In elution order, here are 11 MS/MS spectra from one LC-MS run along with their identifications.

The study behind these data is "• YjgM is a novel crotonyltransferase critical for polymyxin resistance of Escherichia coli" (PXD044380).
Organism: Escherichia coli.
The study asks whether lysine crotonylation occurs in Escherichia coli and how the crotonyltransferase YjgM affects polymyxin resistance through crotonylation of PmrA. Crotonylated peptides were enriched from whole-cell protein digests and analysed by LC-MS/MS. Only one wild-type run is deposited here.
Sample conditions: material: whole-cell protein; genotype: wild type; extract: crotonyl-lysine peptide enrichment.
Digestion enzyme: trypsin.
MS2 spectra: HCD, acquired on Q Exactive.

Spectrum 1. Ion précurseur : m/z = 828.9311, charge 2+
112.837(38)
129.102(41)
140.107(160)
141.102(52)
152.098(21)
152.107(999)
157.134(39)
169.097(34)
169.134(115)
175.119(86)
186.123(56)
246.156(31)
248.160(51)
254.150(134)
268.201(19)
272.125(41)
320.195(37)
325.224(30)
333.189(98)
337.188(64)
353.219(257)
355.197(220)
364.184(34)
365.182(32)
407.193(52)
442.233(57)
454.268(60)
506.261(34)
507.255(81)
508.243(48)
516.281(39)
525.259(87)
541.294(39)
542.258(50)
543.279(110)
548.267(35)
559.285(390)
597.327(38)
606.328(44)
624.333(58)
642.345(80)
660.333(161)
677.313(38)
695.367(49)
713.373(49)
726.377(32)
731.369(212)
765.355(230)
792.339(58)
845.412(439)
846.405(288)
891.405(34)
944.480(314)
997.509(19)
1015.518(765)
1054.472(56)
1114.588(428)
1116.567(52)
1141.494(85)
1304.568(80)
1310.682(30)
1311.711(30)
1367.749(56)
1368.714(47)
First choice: TSTGK[Crotonyl]VAVNATPESAR, confident, 99%
Fragment ions:
175.119: y1
246.156: y2
333.189: y3
559.285: y5
660.333: y6
731.369: y7
845.412: y8
944.480: y9
1015.518: y10
1114.588: y11
543.279: b5
642.345: b6
542.258: y5-NH3
997.509: y10-H2O
726.377: y14-NH3^2+
272.125: b3-H2O
624.333: b6-H2O
695.367: b7-H2O
254.150: int GK[Crotonyl]
337.188: int TGK[Crotonyl]-H2O
353.219: int GK[Crotonyl]V
355.197: int TGK[Crotonyl]
442.233: int STGK[Crotonyl]
454.268: int TGK[Crotonyl]V

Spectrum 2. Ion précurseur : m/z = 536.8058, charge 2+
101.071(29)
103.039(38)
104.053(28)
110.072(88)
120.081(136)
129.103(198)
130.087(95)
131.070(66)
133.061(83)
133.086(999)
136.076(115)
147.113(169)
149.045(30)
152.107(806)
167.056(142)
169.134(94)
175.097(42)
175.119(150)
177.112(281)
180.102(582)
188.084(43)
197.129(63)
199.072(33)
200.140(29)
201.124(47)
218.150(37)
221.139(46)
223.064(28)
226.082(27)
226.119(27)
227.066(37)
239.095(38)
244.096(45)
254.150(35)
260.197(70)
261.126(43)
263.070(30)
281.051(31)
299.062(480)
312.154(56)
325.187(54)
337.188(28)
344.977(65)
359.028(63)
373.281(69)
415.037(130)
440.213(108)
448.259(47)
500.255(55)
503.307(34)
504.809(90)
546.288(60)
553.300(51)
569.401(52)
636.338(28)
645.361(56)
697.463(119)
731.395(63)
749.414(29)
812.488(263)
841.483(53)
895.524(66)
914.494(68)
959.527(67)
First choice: LM[Oxidation]DGAK[Crotonyl]LLK, fairly confident, 90%
Fragment ions:
147.113: y1
260.197: y2
373.281: y3
569.401: y4
697.463: y6
812.488: y7
959.527: y8
261.126: b2
129.103: y1-H2O
130.087: y1-NH3
895.524: y8-CH4SO
197.129: b2-CH4SO
312.154: b3-CH4SO
440.213: b5-CH4SO
636.338: b6-CH4SO
504.809: precursor-CH4SO^2+
104.053: immonium M

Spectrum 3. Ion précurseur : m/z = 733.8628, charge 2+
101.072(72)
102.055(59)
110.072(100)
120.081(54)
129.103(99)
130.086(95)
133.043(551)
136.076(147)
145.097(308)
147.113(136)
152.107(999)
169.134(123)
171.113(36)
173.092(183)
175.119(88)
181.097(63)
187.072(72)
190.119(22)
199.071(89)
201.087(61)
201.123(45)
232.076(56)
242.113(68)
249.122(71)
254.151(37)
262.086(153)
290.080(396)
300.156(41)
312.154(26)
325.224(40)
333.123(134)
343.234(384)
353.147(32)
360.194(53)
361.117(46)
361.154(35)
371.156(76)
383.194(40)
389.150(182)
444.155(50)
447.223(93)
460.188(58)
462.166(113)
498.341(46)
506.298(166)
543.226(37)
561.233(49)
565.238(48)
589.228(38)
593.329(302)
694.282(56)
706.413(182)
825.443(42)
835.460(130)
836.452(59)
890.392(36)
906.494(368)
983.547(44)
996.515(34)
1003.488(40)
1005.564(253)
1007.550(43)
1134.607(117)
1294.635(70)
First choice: TAC[Carbamidomethyl]EVAEISYK[Crotonyl]K, confident, 99%
Fragment ions:
147.113: y1
343.234: y2
506.298: y3
593.329: y4
706.413: y5
835.460: y6
906.494: y7
1005.564: y8
1134.607: y9
1294.635: y10
173.092: b2
333.123: b3
462.166: b4
561.233: b5
129.103: y1-H2O
130.086: y1-NH3
325.224: y2-H2O
444.155: b4-H2O
543.226: b5-H2O
145.097: a2
171.113: int VA
201.087: int AE
201.123: int IS
232.076: int AC[Carbamidomethyl]
262.086: int C[Carbamidomethyl]E-CO
290.080: int C[Carbamidomethyl]E
300.156: int EVA
360.194: int YK[Crotonyl]
361.117: int AC[Carbamidomethyl]E
389.150: int C[Carbamidomethyl]EV
447.223: int SYK[Crotonyl]
460.188: int AC[Carbamidomethyl]EV
102.055: immonium E
133.043: immonium C(cam)
136.076: immonium Y

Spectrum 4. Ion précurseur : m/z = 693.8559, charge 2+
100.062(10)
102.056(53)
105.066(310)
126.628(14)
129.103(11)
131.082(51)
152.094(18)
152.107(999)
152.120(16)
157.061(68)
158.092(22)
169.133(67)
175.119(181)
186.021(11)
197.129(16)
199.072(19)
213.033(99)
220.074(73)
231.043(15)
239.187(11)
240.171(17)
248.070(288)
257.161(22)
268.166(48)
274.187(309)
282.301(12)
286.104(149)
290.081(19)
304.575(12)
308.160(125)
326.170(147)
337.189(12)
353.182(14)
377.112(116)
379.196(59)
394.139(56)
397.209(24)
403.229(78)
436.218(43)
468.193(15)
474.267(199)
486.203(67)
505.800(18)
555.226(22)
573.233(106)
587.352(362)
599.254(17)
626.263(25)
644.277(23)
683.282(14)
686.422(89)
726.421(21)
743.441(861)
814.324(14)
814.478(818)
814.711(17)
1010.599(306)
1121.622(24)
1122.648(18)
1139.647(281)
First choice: SC[Carbamidomethyl]EK[Crotonyl]AGVLAEVR, confident, 99%
Fragment ions:
175.119: y1
274.187: y2
403.229: y3
474.267: y4
587.352: y5
686.422: y6
743.441: y7
814.478: y8
1010.599: y9
505.800: y9^2+
1139.647: y10
248.070: b2
377.112: b3
573.233: b4
644.277: b5
158.092: y1-NH3
257.161: y2-NH3
726.421: y7-NH3
1121.622: y10-H2O
555.226: b4-H2O
626.263: b5-H2O
683.282: b6-H2O
220.074: a2
240.171: int K[Crotonyl]A-CO
268.166: int K[Crotonyl]A
290.081: int C[Carbamidomethyl]E
308.160: int EK[Crotonyl]-H2O
326.170: int EK[Crotonyl]
379.196: int EK[Crotonyl]A-H2O
397.209: int EK[Crotonyl]A
468.193: int C[Carbamidomethyl]EK[Crotonyl]-H2O
486.203: int C[Carbamidomethyl]EK[Crotonyl]
102.056: immonium E

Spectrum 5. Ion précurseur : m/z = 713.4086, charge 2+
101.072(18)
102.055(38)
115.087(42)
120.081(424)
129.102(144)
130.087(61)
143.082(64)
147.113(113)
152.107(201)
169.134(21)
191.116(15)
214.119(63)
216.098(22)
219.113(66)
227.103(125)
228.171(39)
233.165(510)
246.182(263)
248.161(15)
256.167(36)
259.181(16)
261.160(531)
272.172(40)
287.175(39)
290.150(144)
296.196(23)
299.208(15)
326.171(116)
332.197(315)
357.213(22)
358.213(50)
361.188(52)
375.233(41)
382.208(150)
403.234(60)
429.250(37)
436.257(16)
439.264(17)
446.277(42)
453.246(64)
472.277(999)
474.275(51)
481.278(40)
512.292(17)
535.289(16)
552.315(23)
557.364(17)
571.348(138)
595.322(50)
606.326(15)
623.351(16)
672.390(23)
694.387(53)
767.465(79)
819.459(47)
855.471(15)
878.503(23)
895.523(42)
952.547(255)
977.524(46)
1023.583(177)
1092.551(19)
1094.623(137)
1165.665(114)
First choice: LFAAAGQK[Crotonyl]VPEVK, confident, 99%
Fragment ions:
147.113: y1
246.182: y2
472.277: y4
571.348: y5
767.465: y6
895.523: y7
952.547: y8
1023.583: y9
512.292: y9^2+
1094.623: y10
1165.665: y11
261.160: b2
332.197: b3
403.234: b4
474.275: b5
855.471: b8
129.102: y1-H2O
130.087: y1-NH3
228.171: y2-H2O
357.213: y3-H2O
375.233: y6-H2O^2+
878.503: y7-NH3
439.264: y7-H2O^2+
233.165: a2
446.277: a5
115.087: int AA-CO
143.082: int AA
191.116: int FA-CO
214.119: int AAA
219.113: int FA
227.103: int PE
290.150: int FAA
296.196: int K[Crotonyl]V
326.171: int VPE
361.188: int FAAA
382.208: int GQK[Crotonyl]
453.246: int AGQK[Crotonyl]
481.278: int GQK[Crotonyl]V
101.072: immonium Q
102.055: immonium E
120.081: immonium F

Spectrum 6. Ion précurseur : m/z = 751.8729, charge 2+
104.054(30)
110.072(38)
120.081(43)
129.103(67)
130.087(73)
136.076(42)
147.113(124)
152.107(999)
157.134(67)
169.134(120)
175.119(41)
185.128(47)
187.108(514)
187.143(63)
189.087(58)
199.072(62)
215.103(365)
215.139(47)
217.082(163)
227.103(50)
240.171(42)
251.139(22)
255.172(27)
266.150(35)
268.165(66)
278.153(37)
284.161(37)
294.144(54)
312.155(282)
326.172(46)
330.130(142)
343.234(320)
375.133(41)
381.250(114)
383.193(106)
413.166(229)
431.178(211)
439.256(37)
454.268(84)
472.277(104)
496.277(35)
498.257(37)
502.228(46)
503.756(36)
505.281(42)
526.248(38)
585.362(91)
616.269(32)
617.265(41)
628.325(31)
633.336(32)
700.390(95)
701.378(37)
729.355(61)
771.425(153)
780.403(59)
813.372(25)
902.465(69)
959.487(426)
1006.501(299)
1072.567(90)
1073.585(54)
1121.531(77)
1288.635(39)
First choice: DVDTLGMADIEK[Crotonyl]K, confident, 99%
Fragment ions:
147.113: y1
343.234: y2
472.277: y3
585.362: y4
700.390: y5
771.425: y6
902.465: y7
959.487: y8
1072.567: y9
1288.635: y11
215.103: b2
330.130: b3
431.178: b4
129.103: y1-H2O
130.087: y1-NH3
454.268: y3-H2O
413.166: b4-H2O
526.248: b5-H2O
187.108: a2
187.143: int TL-CO
189.087: int DT-CO
199.072: int DT-H2O
215.139: int TL
217.082: int DT
326.172: int EK[Crotonyl]
375.133: int GMAD
439.256: int IEK[Crotonyl]
104.054: immonium M

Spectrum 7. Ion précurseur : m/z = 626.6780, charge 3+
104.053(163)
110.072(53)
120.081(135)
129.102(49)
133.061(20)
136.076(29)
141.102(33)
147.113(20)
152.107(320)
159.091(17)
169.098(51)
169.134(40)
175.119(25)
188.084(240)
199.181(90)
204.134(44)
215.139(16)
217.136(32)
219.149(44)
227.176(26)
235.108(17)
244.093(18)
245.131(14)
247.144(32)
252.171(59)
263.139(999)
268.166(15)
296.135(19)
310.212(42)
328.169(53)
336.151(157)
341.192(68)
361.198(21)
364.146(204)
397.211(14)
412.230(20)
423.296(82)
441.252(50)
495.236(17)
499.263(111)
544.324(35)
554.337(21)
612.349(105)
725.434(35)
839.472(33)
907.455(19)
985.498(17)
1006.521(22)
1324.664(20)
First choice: ILK[Crotonyl]MLEDQNLISAHGK, confident, 99%
Fragment ions:
147.113: y1
204.134: y2
341.192: y3
412.230: y4
499.263: y5
612.349: y6
725.434: y7
839.472: y8
227.176: b2
423.296: b3
554.337: b4
129.102: y1-H2O
199.181: a2
296.135: int SAH
441.252: int LK[Crotonyl]M
104.053: immonium M
110.072: immonium H

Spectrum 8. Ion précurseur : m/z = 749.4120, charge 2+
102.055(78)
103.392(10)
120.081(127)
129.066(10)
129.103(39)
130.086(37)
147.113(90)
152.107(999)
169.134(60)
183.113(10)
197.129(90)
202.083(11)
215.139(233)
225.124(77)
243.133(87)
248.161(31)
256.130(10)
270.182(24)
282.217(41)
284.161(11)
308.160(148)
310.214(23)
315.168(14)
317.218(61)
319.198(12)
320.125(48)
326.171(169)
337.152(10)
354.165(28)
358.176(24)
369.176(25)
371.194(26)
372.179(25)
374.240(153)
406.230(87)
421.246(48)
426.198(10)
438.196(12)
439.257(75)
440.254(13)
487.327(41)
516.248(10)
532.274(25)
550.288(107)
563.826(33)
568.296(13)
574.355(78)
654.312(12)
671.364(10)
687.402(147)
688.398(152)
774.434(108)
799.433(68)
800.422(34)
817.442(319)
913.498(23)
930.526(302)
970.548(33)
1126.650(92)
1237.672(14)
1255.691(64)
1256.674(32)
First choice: ELEK[Crotonyl]LENSLGGIK, confident, 99%
Fragment ions:
147.113: y1
317.218: y3
374.240: y4
487.327: y5
574.355: y6
688.398: y7
817.442: y8
930.526: y9
1126.650: y10
563.826: y10^2+
1255.691: y11
243.133: b2
372.179: b3
568.296: b4
129.103: y1-H2O
130.086: y1-NH3
671.364: y7-NH3
799.433: y8-H2O
800.422: y8-NH3
913.498: y9-NH3
1237.672: y11-H2O
225.124: b2-H2O
354.165: b3-H2O
550.288: b4-H2O
102.055: a1
215.139: a2
202.083: int NS
282.217: int K[Crotonyl]L-CO
308.160: int EK[Crotonyl]-H2O
310.214: int K[Crotonyl]L
315.168: int NSL
326.171: int EK[Crotonyl]
421.246: int LEK[Crotonyl]-H2O
439.257: int LEK[Crotonyl]

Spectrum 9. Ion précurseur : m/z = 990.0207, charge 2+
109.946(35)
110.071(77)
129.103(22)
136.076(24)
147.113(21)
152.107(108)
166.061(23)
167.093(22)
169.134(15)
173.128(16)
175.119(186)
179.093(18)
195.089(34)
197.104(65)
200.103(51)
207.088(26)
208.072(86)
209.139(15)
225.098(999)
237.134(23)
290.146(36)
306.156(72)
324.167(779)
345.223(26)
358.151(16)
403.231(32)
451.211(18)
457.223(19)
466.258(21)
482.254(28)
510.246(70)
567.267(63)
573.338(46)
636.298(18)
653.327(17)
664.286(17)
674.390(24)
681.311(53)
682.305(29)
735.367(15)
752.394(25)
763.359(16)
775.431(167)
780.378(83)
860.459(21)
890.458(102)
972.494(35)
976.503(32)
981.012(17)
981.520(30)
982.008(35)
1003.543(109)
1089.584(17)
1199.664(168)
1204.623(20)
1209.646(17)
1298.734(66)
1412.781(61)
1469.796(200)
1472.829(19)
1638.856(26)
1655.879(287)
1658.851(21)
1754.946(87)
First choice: SHVWGNVK[Crotonyl]LDTTGLIDR, confident, 99%
Fragment ions:
175.119: y1
290.146: y2
403.231: y3
573.338: y5
674.390: y6
775.431: y7
890.458: y8
1003.543: y9
1199.664: y10
1298.734: y11
1412.781: y12
1469.796: y13
1655.879: y14
1754.946: y15
225.098: b2
324.167: b3
510.246: b4
567.267: b5
681.311: b6
780.378: b7
976.503: b8
1089.584: b9
1204.623: b10
1638.856: y14-NH3
207.088: b2-H2O
306.156: b3-H2O
664.286: b6-NH3
763.359: b7-NH3
197.104: a2
482.254: a4
981.012: precursor-H2O^2+
209.139: int HV-CO
237.134: int HV
358.151: int WGN
457.223: int VWGN
110.071: immonium H
981.520: precursor-H2O^2+ isotope

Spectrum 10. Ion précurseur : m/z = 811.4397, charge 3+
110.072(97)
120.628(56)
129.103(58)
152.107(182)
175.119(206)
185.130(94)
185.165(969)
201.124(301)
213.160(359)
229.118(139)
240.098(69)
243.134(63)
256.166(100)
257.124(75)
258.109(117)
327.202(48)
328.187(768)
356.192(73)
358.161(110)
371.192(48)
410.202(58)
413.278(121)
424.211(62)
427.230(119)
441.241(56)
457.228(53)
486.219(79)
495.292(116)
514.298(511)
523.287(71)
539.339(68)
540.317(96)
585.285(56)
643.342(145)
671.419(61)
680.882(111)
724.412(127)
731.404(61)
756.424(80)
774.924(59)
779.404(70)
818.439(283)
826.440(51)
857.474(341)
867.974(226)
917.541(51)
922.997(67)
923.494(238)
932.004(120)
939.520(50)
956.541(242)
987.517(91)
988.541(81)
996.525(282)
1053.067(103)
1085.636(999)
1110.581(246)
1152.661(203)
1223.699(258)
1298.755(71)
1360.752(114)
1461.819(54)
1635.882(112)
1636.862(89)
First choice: LVDIEQVSSTHAK[Crotonyl]VTLEPLER, confident, 99%
Fragment ions:
175.119: y1
514.298: y4
643.342: y5
756.424: y6
857.474: y7
956.541: y8
1152.661: y9
1223.699: y10
1360.752: y11
680.882: y11^2+
1461.819: y12
731.404: y12^2+
774.924: y13^2+
1635.882: y14
818.439: y14^2+
867.974: y15^2+
932.004: y16^2+
996.525: y17^2+
1053.067: y18^2+
1110.581: y19^2+
213.160: b2
328.187: b3
939.520: y8-NH3
922.997: y16-H2O^2+
923.494: y16-NH3^2+
987.517: y17-H2O^2+
185.165: a2
201.124: int VT
229.118: int DI
240.098: int EQ-H2O
243.134: int IE
258.109: int EQ
358.161: int DIE
371.192: int IEQ
457.228: int VDIE
486.219: int DIEQ
110.072: immonium H

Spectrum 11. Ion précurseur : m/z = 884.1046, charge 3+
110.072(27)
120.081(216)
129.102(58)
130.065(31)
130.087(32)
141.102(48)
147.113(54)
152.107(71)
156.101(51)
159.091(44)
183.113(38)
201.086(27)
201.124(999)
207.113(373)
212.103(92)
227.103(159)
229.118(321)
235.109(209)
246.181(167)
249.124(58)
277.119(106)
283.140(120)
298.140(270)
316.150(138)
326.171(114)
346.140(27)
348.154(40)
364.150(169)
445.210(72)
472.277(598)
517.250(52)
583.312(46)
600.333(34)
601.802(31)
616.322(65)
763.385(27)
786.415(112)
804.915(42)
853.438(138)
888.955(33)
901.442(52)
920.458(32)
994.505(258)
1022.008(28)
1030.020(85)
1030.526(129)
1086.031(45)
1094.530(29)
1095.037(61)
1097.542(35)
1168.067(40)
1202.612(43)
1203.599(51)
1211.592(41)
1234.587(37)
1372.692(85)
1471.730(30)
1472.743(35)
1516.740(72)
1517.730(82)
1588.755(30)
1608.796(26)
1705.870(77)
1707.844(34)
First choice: DISFEAPNAPHVFQK[Crotonyl]DWQPEVK, confident, 99%
Fragment ions:
147.113: y1
246.181: y2
472.277: y4
600.333: y5
786.415: y6
901.442: y7
1372.692: y10
804.915: y12^2+
1705.870: y13
853.438: y13^2+
888.955: y14^2+
994.505: y16^2+
1030.020: y17^2+
1168.067: y19^2+
1211.592: y20^2+
229.118: b2
316.150: b3
129.102: y1-H2O
130.087: y1-NH3
583.312: y5-NH3
1086.031: y18-NH3^2+
298.140: b3-H2O
445.210: b4-H2O
201.124: a2
201.086: int EA
207.113: int SF-CO
212.103: int PN
227.103: int PE
235.109: int SF
249.124: int FE-CO
277.119: int FE
283.140: int APN
326.171: int PEV
346.140: int SFE-H2O
348.154: int FEA
364.150: int SFE
517.250: int PNAPH
616.322: int PNAPHV
110.072: immonium H
120.081: immonium F
159.091: immonium W
1030.526: y17^2+ isotope